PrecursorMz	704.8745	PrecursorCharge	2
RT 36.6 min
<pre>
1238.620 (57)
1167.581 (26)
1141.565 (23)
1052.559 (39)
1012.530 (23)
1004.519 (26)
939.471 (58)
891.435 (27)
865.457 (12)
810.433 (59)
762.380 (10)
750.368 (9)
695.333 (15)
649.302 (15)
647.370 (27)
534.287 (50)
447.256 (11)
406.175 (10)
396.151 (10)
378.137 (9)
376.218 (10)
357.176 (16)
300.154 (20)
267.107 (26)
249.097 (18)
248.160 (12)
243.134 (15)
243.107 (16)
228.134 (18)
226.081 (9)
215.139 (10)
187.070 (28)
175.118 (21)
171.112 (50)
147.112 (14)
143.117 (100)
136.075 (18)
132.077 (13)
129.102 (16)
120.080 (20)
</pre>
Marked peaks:
mz,ion
129.102,y1-H2O
136.075,Imm-Y
143.117,a2
147.112,y1
171.112,b2
187.070,int GE
215.139,int EL-CO
228.134,b3
243.134,int EL
248.160,y2
300.154,int GEL
357.176,b4
376.218,y3
447.256,y4
534.287,y5
647.370,y6
810.433,y7
939.471,y8
1052.559,y9
1238.620,y11
Sequence: AVGELEYISAQTK 0.90
Theoretical neutral mass: 1407.7246 Da
Share of listed intensity explained: 65%
Backbone bonds with an ion: 11 of 12
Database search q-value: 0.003
Protein's organism: Caenorhabditis elegans
Measured neutral mass: 1407.734 Da
Termini: one end was not made by the enzyme
Residues the ladder does not order: A1-V2

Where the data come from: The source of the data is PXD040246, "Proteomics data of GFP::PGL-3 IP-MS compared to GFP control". The origin of the sample is Caenorhabditis elegans. Sample details: material: embryos; treatment: heat stress (26 °C); extract: GFP-Trap immunoprecipitation. Proteolysis: trypsin. Spectra from Orbitrap Exploris 480, fragmentation method HCD.